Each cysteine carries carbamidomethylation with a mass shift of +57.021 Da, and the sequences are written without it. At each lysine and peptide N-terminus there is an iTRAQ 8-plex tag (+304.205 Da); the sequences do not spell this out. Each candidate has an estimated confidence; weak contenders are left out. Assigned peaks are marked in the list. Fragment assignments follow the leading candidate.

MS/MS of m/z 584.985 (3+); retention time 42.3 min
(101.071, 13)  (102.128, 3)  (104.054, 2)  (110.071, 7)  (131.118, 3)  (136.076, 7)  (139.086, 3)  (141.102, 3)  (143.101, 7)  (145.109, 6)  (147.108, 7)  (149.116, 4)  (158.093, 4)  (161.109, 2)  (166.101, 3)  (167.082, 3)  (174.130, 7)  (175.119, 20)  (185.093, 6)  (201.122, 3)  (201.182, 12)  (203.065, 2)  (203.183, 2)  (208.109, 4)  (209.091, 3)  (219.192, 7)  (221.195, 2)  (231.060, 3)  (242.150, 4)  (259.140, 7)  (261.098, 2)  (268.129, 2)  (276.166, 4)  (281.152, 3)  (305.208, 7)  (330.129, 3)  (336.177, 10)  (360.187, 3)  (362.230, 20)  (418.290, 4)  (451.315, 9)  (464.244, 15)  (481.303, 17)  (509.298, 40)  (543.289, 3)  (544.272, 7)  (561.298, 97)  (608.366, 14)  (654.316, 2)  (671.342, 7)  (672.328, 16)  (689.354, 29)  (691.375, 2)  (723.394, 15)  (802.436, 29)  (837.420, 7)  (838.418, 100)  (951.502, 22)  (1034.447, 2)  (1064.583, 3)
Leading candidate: no reliable match
Observed mass: 1751.933 Da

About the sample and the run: Peptides were produced with trypsin as the protease. Instrument | Q Exactive.